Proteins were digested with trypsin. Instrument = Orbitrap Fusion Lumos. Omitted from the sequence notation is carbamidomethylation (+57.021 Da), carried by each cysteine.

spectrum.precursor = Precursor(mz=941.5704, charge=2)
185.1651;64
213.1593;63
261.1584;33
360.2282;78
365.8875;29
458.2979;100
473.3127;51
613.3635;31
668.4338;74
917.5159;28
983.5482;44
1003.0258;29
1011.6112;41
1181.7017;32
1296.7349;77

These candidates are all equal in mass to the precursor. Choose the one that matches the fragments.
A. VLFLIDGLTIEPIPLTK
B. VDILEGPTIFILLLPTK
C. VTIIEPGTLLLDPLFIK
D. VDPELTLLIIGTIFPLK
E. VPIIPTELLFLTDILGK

A, which is VLFLIDGLTIEPIPLTK. How many b and y ions match? 8 for A, 1 for B, 0 for C, 0 for D and 0 for E.

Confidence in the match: high
Ion assignments: y4 458.2979; y6 +PI 668.4338; y9 +TIE 1011.6112; y11 +GL 1181.7017; y12 +D 1296.7349; b2 +VL 213.1593; b3 +F 360.2282; b4 +L 473.3127; a2 185.1651; int(LF) 261.1584